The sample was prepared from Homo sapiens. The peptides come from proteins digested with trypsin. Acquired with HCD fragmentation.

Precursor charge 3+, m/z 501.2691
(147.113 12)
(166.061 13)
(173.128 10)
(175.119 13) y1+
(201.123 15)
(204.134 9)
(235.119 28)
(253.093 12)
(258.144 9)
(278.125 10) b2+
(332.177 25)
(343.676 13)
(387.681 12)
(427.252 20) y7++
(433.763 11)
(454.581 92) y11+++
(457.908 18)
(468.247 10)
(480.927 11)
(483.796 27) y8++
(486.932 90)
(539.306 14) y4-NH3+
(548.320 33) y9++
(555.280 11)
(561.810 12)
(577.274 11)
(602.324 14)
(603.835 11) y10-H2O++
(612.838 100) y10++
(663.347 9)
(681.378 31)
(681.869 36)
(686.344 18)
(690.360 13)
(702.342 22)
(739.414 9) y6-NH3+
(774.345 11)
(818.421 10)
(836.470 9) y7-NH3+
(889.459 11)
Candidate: (+43.01)-PHEELPSLQRPR
Match confidence: high
Other candidates: none found
Calculated mass: 1500.7797 Da | Source protein: Ras GTPase-activating-like protein IQGAP2 (IQGAP2, Q13576) | Protein positions: 2-13 | Observed mass: 1500.785 Da | Residues whose order the peaks leave open: P6-P11